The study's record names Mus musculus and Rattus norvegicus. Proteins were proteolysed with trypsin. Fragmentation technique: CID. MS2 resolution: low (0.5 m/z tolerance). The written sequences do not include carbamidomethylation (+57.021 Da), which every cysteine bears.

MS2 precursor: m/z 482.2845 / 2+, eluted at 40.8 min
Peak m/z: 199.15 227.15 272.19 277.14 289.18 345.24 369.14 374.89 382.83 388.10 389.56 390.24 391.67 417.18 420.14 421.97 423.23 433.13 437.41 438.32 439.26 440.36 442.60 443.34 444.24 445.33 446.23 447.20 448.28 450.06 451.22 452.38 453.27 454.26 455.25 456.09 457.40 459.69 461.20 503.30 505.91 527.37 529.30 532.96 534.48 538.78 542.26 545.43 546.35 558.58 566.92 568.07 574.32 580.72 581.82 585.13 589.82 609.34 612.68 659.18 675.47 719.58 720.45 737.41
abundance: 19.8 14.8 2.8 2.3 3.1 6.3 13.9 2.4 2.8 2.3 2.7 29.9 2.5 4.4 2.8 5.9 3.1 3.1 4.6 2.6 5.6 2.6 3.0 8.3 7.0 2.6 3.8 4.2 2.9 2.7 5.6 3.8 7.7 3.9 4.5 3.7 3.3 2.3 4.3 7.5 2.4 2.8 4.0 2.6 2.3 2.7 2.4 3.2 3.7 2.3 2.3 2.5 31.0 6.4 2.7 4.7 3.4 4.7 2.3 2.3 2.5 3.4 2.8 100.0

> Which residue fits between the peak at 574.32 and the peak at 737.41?
With a residue mass of 163.06, tyrosine (Y) matches the gap of 163.09.

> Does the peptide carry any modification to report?
No, there is none to report.

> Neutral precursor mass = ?
With 1.00728 as the proton mass, (m/z − 1.00728) × 2 = 962.554 Da.

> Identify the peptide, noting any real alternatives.
LIYLATNR [0.98]

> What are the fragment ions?
a(2) 199.15, b(2) 227.15, y(2) 289.18, y(6) 2+ 369.14, y(3) or b(3) 390.24, y(4)-H2O 443.34, y(4) 461.20, b(4) 503.30, y(5) 574.32, b(6) 675.47, y(6) 737.41